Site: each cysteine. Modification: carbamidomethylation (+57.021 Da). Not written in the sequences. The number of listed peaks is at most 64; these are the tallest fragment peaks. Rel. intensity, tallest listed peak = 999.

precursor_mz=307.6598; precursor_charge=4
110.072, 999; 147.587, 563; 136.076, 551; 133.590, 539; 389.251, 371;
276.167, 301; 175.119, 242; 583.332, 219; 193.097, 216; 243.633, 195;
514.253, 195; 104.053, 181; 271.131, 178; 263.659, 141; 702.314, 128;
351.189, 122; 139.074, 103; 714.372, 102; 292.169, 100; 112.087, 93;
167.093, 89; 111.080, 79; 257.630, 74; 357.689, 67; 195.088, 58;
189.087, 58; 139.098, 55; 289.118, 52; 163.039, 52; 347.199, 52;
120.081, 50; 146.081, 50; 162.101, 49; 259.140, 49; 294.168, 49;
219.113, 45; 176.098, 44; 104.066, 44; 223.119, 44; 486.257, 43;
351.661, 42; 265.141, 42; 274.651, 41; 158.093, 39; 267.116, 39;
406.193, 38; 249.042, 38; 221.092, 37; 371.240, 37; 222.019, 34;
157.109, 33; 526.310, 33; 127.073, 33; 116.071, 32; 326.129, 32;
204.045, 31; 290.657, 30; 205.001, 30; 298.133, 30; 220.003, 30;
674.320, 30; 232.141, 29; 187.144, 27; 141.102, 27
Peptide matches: {"RHGYMGHLTR": "99%"}
Mass error: +0.8 ppm; Bonds covered: 8 of 9; Protein: Serine/threonine-protein phosphatase 6 regulatory subunit 3 (PPP6R3, Q5H9R7); Protein's organism: Homo sapiens; Precursor neutral mass: 1226.610 Da
Interpreted peaks:
110.072, 999 = immonium H; 147.587, 563 = b2^2; 136.076, 551 = immonium Y; 133.590, 539 = unassigned; 389.251, 371 = y3;
276.167, 301 = y2; 175.119, 242 = y1; 583.332, 219 = y5; 193.097, 216 = int. GY-CO; 243.633, 195 = unassigned;
514.253, 195 = b4; 104.053, 181 = immonium M; 271.131, 178 = unassigned; 263.659, 141 = y4^2; 702.314, 128 = b6;
351.189, 122 = b3; 139.074, 103 = b2-NH3^2; 714.372, 102 = y6; 292.169, 100 = y5^2; 112.087, 93 = immonium R-NH3;
167.093, 89 = b3-H2O^2; 111.080, 79 = unassigned; 257.630, 74 = b4^2; 357.689, 67 = y6^2; 195.088, 58 = int. HG;
189.087, 58 = unassigned; 139.098, 55 = unassigned; 289.118, 52 = unassigned; 163.039, 52 = unassigned; 347.199, 52 = unassigned;
120.081, 50 = unassigned; 146.081, 50 = unassigned; 162.101, 49 = unassigned; 259.140, 49 = y2-NH3; 294.168, 49 = b2;
219.113, 45 = unassigned; 176.098, 44 = b3^2; 104.066, 44 = unassigned; 223.119, 44 = unassigned; 486.257, 43 = a4;
351.661, 42 = b6^2; 265.141, 42 = unassigned; 274.651, 41 = unassigned; 158.093, 39 = y1-NH3; 267.116, 39 = unassigned;
406.193, 38 = unassigned; 249.042, 38 = unassigned; 221.092, 37 = int. GY; 371.240, 37 = y3-H2O; 222.019, 34 = unassigned;
157.109, 33 = y1-H2O; 526.310, 33 = y4; 127.073, 33 = unassigned; 116.071, 32 = unassigned; 326.129, 32 = int. MGH;
204.045, 31 = unassigned; 290.657, 30 = unassigned; 205.001, 30 = unassigned; 298.133, 30 = unassigned; 220.003, 30 = unassigned;
674.320, 30 = a6; 232.141, 29 = unassigned; 187.144, 27 = unassigned; 141.102, 27 = unassigned

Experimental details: organism=Homo sapiens. Sample conditions: strain: HEK293; material: cells; method: SILAC labelling; fraction: 11. Enzymatic digestion was performed using trypsin. Fragmentation mode: HCD.